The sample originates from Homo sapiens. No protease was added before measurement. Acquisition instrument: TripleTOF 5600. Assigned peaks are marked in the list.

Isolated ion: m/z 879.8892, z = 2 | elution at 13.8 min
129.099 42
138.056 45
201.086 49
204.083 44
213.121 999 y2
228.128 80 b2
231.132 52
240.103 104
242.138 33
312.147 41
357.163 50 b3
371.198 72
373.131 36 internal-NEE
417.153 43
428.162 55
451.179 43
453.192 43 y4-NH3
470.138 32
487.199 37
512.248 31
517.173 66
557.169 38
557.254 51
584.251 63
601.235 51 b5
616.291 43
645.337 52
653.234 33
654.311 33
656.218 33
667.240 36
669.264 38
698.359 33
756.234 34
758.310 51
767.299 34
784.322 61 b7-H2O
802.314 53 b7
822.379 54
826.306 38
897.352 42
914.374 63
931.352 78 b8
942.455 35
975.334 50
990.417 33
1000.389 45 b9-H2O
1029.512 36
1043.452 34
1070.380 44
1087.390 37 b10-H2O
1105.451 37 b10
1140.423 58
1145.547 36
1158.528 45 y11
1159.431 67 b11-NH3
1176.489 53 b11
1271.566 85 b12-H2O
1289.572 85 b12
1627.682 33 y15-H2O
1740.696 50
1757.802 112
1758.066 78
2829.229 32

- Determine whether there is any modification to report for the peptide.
  No, nothing to report.

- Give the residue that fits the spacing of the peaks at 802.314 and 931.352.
  Observed 129.038, residue mass 129.043, matched to glutamate (E).

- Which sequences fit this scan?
  LNEEDNSESSAIEQPP (firm, 99%)

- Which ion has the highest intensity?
  At m/z 213.121: y2, corresponding to the last 2 residues (PP), charge 1+.

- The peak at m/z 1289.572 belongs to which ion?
  m/z 1289.572 is assigned as b12, that is, the first 12 residues (LNEEDNSESSAI), charge 1+.